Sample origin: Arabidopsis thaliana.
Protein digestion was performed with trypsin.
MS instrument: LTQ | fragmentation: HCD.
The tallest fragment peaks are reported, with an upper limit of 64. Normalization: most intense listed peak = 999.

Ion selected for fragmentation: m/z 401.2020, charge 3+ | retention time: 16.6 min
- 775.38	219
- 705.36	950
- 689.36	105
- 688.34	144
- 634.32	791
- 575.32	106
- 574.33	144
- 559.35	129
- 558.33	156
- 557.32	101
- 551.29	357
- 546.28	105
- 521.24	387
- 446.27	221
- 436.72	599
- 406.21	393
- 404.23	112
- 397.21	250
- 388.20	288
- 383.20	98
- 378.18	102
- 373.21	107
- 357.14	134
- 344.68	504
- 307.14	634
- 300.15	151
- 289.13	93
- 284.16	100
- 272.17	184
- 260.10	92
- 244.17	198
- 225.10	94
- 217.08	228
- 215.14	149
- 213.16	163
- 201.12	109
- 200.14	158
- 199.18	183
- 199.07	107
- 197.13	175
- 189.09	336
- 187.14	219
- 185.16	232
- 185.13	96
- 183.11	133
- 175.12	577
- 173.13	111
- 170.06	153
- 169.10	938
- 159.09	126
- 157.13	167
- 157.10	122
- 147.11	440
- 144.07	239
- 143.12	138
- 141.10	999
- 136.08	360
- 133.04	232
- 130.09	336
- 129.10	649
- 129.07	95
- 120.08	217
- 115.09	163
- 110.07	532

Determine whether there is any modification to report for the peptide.
No reportable modification.

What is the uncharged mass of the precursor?
1200.584 Da, from (m/z − 1.00728) × 3.

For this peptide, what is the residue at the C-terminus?
That is arginine (R).

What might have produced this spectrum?
1) DTIPSHFQTR (0.99)

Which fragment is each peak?
y7^2: 436.72
y1: 175.12
immonium H: 110.07
y5^2: 344.68
y4: 551.29
a2: 189.09
y6^2: 388.20
b2: 217.08
y6: 775.38
immonium F: 120.08
y5: 688.34
y3: 404.23
b2-H2O: 199.07

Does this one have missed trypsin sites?
None.

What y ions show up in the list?
y1, y3, y4, y5, y6 and y7.

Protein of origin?
AT5G66420 protein (At5g66420, Q9FJZ7), residues 316 to 325 (other genes whose proteins hold it: 3).

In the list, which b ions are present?
b2.